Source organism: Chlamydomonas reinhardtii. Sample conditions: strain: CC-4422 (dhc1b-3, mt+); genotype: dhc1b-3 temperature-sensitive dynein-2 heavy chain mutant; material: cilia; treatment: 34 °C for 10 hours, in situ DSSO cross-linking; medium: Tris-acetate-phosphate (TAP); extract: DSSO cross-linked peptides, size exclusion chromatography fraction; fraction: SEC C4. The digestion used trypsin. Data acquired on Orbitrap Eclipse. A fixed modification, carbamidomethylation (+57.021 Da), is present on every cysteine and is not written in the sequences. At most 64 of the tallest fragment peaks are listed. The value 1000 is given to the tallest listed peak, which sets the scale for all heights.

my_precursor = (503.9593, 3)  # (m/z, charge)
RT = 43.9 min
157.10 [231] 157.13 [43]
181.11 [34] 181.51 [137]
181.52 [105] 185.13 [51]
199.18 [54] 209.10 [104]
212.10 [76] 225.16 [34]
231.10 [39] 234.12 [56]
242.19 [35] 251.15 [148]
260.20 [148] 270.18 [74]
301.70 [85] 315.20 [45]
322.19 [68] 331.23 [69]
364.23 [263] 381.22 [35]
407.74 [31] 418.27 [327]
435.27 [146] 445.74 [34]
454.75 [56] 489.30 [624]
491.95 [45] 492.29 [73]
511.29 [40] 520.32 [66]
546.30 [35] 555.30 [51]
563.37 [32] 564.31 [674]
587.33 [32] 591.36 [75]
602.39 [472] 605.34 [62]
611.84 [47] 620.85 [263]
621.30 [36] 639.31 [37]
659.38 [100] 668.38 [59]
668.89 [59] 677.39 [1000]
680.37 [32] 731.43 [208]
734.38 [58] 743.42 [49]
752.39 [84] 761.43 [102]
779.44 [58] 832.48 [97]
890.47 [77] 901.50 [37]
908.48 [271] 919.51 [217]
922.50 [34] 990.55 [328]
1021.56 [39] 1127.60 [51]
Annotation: 260.20 = y(2)+ +LK, 331.23 = y(3)+ +A, 418.27 = y(4)+ +S, 489.30 = y(5)+ +A, 602.39 = y(6)+ +L, 301.70 = y(6)++, 731.43 = y(7)+ +E, 832.48 = y(8)+ +T, 919.51 = y(9)+ +S, 990.55 = y(10)+ +A, 1127.60 = y(11)+ +H, 564.31 = y(11)++, 620.85 = y(12)++ +L, 677.39 = y(13)++ +I, 157.10 = b(2)+ +GV, 270.18 = b(3)+ +I, 520.32 = b(5)+ +LH, 591.36 = b(6)+ +A, 779.44 = b(8)+ +ST, 908.48 = b(9)+ +E, 454.75 = b(9)++, 1021.56 = b(10)+ +L, 511.29 = b(10)++, 407.74 = y(8)-H2O++, 901.50 = y(9)-H2O+, 555.30 = y(11)-H2O++, 611.84 = y(12)-H2O++, 668.38 = y(13)-H2O++, 761.43 = b(8)-H2O+, 381.22 = b(8)-H2O++, 890.47 = b(9)-H2O+, 445.74 = b(9)-H2O++, 242.19 = a(3)+, 563.37 = a(6)+, 157.13 = int. LA-CO, 181.11 = int. HA-CO, 185.13 = int. LA, 209.10 = int. HA, 231.10 = int. TE, 251.15 = int. LH, 322.19 = int. LHA, 364.23 = int. ILH, 435.27 = int. ILHA, 668.89 = y(13)-H2O++ isotope
Likeliest peptide: GVILHASTELASALK (confidence 0.99)
Elemental formula: C67H116N18O21; Cleavages seen: 12 of 14; From protein: TmcB/TmcC TPR repeats domain-containing protein (CHLRE_01g004157v5, A0A2K3E4W9); Position in protein: 902-916; Measured neutral mass: 1508.856 Da